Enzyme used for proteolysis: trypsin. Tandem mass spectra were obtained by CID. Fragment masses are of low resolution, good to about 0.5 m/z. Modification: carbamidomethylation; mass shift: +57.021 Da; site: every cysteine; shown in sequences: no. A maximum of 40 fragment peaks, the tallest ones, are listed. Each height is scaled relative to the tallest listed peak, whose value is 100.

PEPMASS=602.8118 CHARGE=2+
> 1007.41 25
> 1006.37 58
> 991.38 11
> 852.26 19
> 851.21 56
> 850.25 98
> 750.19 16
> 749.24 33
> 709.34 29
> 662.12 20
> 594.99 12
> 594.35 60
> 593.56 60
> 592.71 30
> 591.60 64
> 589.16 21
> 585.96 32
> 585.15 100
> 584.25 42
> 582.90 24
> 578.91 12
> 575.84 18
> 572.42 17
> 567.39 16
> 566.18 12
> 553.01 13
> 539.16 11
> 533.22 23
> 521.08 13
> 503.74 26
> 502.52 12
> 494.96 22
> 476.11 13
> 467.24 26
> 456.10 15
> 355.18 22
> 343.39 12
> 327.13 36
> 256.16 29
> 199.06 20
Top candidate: VVGVTSEGETAR, confident
Formula: C49H85N15O20; Calculated monoisotopic mass: 1203.6095 Da; Mass error: -0.4 ppm; Intensity explained: 47%; Precursor neutral mass: 1203.609 Da; Stretches of unproven order: E9-R12
Marked peaks:
476.11	y4
533.22	y5
662.12	y6
749.24	y7
850.25	y8
1006.37	y10
503.74	y10(2+)
199.06	b2
256.16	b3
355.18	b4
456.10	b5
327.13	a4
593.56	parent-H2O(2+)
750.19	y7 13C
851.21	y8 13C
1007.41	y10 13C